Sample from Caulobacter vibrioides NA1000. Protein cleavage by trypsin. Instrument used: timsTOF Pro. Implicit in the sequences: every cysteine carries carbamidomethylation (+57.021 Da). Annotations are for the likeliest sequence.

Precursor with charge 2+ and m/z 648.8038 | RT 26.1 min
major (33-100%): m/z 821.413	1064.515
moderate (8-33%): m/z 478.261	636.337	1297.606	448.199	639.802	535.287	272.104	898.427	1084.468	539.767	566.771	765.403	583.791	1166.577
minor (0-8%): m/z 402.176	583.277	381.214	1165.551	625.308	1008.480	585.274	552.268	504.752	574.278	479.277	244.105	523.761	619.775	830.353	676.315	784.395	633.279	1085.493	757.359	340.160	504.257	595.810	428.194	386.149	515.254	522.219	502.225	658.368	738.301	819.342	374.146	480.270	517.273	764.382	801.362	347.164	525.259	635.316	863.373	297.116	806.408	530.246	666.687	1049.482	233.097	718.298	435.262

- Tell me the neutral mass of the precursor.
  1295.593 Da, calculated as (m/z − 1.00728) × 2.

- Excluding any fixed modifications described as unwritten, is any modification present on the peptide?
  No, nothing to report.

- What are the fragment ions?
  381.214 -> y3 +YAK, 478.261 -> y4 +P, 535.287 -> y5 +G, 636.337 -> y6 +T, 764.382 -> y7 +Q, 821.413 -> y8 +G, 504.257 -> y9 2+ +W, 1064.515 -> y10 +G, 1165.551 -> y11 +T, 583.277 -> y11 2+, 233.097 -> b2 +MT, 819.342 -> b8, 523.761 -> y10-H2O 2+, 574.278 -> y11-H2O 2+, 272.104 -> b3-H2O, 639.802 -> parent-H2O 2+, 244.105 -> GW internal, 402.176 -> TGWG internal

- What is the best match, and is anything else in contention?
  MTGWGQTGPYAK (confident)

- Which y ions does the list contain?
  y3, y4, y5, y6, y7, y8, y9, y10 and y11.

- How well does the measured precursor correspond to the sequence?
  Taking 648.8057 as the calculated m/z, the error equals -2.9 ppm.